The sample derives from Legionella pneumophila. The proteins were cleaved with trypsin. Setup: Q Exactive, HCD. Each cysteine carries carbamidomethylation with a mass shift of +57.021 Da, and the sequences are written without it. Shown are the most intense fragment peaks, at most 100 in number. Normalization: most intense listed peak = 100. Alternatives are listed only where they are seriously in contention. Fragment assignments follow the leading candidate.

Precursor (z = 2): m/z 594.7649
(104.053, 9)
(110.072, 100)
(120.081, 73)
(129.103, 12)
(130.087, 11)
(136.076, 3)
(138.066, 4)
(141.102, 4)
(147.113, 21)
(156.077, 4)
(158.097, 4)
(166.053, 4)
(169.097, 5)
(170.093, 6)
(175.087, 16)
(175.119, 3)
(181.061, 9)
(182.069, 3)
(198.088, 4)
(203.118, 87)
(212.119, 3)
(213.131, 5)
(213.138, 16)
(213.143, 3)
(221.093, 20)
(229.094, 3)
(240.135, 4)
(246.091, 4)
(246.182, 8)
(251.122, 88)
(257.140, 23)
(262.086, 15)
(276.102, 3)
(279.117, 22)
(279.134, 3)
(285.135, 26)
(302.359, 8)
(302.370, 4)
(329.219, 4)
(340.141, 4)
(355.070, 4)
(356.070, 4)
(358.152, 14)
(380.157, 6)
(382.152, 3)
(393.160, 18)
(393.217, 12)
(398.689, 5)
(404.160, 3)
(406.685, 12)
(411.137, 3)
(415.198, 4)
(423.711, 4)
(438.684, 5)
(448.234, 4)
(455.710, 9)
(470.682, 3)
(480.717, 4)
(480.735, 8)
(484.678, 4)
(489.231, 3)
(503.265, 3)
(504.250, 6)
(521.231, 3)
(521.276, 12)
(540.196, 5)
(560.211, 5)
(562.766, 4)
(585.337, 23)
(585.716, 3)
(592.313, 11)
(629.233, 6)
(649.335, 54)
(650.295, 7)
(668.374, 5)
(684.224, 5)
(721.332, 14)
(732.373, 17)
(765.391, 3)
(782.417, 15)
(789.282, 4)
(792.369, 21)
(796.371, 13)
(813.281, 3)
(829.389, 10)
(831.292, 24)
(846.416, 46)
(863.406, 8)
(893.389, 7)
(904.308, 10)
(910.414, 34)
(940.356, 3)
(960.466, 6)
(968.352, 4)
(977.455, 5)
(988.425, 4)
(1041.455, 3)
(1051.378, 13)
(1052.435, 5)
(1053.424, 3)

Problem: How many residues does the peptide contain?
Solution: Residues: 10.

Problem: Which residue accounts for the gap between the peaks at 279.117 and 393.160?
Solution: The peaks are 114.043 apart, matching asparagine (N) with residue mass 114.043.

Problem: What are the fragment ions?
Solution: 147.113 = y1; 246.182 = y2; 393.217 = y3; 521.276 = y4; 592.313 = y5; 649.335 = y6; 796.371 = y7; 398.689 = y7(2+); 910.414 = y8; 455.710 = y8(2+); 1041.455 = y9; 521.231 = y9(2+); 279.117 = b2; 393.160 = b3; 540.196 = b4; 129.103 = y1-18; 130.087 = y1-17; 329.219 = y3-64; 503.265 = y4-18; 504.250 = y4-17; 585.337 = y6-64; 732.373 = y7-64; 846.416 = y8-64; 893.389 = y8-17; 423.711 = y8-64(2+); 977.455 = y9-64; 489.231 = y9-64(2+); 251.122 = a2; 562.766 = parent-64(2+); 276.102 = internal M[Oxidation]GA; 404.160 = internal M[Oxidation]GAQ; 104.053 = immonium M; 120.081 = immonium F

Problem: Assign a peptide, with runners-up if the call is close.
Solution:
1. FMNM[Oxidation]GAQM[Oxidation]VK [99%]

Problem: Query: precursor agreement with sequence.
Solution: m/z calculated: 594.7641. Resulting error: +1.3 ppm.

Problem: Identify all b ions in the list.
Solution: b2, b3 and b4.

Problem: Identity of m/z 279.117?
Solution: Assignment for m/z 279.117: b2, i.e. the first 2 residues (FM), charge 1+.

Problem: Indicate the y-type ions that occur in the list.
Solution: y1, y2, y3, y4, y5, y6, y7, y8 and y9.